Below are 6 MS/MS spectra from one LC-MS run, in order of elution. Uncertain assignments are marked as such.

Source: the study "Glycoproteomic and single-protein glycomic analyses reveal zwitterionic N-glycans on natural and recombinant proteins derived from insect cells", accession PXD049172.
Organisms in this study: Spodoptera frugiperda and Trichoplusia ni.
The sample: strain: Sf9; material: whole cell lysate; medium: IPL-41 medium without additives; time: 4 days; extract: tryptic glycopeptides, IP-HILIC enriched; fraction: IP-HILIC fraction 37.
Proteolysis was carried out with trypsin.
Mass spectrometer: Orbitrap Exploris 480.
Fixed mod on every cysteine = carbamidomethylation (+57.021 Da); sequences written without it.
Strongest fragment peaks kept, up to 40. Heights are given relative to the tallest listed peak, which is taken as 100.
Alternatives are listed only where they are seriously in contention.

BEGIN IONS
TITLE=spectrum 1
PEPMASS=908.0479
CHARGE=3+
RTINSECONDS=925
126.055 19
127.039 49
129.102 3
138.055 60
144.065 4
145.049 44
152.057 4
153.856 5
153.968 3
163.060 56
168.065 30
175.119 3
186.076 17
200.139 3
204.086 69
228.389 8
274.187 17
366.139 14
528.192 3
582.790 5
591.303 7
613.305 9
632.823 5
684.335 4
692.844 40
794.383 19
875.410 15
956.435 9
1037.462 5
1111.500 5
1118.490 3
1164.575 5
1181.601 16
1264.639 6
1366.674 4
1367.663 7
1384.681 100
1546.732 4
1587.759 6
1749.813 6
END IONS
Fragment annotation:
- y1, 175.119
- y2, 274.187
- y5, 613.305
- a2, 200.139
- HexNAc fragment, 138.055
- HexNAc fragment, 144.065
- HexNAc-2H2O, 168.065
- HexNAc-H2O, 186.076
- HexNAc, 204.086
- HexHexNAc, 366.139
- Hex2HexNAc, 528.192
- Y0++, 591.303
- Y1++, 692.844
- Y2++, 794.383
- Y3++, 875.410
- Y4++, 956.435
- Y5++, 1037.462
- Y0, 1181.601
- Y1, 1384.681
- Y2, 1587.759
- Y3, 1749.813
Interpretation: NLNN(HexNAc2Hex7)ISHDVR (0.90)

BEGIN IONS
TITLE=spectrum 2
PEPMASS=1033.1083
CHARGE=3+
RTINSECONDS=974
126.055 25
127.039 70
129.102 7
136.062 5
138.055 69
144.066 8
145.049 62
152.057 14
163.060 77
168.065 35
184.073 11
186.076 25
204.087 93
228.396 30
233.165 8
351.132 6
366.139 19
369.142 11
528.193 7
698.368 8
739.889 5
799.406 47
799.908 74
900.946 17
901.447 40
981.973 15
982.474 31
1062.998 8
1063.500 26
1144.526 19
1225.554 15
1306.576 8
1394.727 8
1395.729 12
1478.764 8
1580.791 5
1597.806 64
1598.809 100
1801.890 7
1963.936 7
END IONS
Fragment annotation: no ion series assigned
Interpretation: none found

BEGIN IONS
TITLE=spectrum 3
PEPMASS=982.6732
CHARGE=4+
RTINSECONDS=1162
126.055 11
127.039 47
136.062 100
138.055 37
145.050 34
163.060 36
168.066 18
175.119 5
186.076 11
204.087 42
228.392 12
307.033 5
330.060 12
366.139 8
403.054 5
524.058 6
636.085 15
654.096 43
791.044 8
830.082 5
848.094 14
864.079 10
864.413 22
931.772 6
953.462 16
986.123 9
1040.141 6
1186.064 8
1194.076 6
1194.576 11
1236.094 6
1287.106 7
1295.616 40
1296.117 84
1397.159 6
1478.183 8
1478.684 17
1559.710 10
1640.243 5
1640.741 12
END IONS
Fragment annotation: no ion series assigned
Interpretation: unknown

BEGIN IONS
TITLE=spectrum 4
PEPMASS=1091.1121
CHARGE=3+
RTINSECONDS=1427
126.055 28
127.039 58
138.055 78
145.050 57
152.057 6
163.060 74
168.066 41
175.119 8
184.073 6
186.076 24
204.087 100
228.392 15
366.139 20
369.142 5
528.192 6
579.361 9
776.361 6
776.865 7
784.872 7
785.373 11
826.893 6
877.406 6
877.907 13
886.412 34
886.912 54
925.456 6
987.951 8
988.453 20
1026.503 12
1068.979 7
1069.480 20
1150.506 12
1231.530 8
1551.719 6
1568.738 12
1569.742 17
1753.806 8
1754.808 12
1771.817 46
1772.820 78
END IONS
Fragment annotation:
- y1, 175.119
- y4, 579.361
- y7, 925.456
- y8, 1026.503
- HexNAc fragment, 138.055
- HexNAc-2H2O, 168.066
- HexNAc-H2O, 186.076
- HexNAc, 204.087
- HexHexNAc, 366.139
- Hex2HexNAc, 528.192
- Y0++, 784.872
- Y1++, 886.412
- Y2++, 987.951
- Y3++, 1068.979
- Y0, 1568.738
- Y1, 1771.817
- Y0++ isotope, 785.373
- Y1++ isotope, 886.912
- Y2++ isotope, 988.453
- Y0 isotope, 1569.742
- Y1 isotope, 1772.820
Interpretation: EGEN(HexNAc2Hex8)ITCADYIKR (0.90)

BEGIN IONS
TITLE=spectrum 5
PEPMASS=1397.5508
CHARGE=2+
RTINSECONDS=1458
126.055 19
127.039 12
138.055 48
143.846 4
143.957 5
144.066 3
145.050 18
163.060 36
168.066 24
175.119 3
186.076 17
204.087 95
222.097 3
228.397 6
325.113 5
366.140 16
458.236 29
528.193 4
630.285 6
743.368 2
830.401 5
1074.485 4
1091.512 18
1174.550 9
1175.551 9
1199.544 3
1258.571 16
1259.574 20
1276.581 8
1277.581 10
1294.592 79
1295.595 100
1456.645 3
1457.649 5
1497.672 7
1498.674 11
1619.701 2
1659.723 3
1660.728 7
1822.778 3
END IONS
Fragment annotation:
- y1, 175.119
- y4, 458.236
- y6, 630.285
- y7, 743.368
- y8, 830.401
- HexNAc fragment, 138.055
- HexNAc fragment, 144.066
- HexNAc-2H2O, 168.066
- HexNAc-H2O, 186.076
- HexNAc, 204.087
- HexHexNAc, 366.140
- Hex2HexNAc, 528.193
- Y0, 1091.512
- Y1, 1294.592
- Y2, 1497.672
- Y3, 1659.723
- Y1 isotope, 1295.595
- Y2 isotope, 1498.674
Interpretation: N(HexNAc2Hex8)FSIGDGPER (0.90)

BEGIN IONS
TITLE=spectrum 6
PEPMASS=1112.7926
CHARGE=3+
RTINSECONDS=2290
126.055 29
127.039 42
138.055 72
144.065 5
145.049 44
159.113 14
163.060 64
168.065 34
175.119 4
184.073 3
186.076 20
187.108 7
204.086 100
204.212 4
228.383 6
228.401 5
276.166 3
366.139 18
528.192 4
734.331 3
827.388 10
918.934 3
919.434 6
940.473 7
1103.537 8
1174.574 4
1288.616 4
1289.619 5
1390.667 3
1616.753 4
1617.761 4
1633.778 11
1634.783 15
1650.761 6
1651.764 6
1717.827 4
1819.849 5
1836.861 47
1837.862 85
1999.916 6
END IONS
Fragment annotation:
- y1, 175.119
- y2, 276.166
- b2, 187.108
- b8, 734.331
- a2, 159.113
- HexNAc fragment, 138.055
- HexNAc fragment, 144.065
- HexNAc-2H2O, 168.065
- HexNAc-H2O, 186.076
- HexNAc, 204.086
- HexHexNAc, 366.139
- Hex2HexNAc, 528.192
- Y1++, 918.934
- Y0, 1633.778
- Y1, 1836.861
- Y1++ isotope, 919.434
- Y0 isotope, 1634.783
- Y1 isotope, 1837.862
Interpretation: SVSSSTNAYISN(HexNAc2Hex8)FTR (0.90)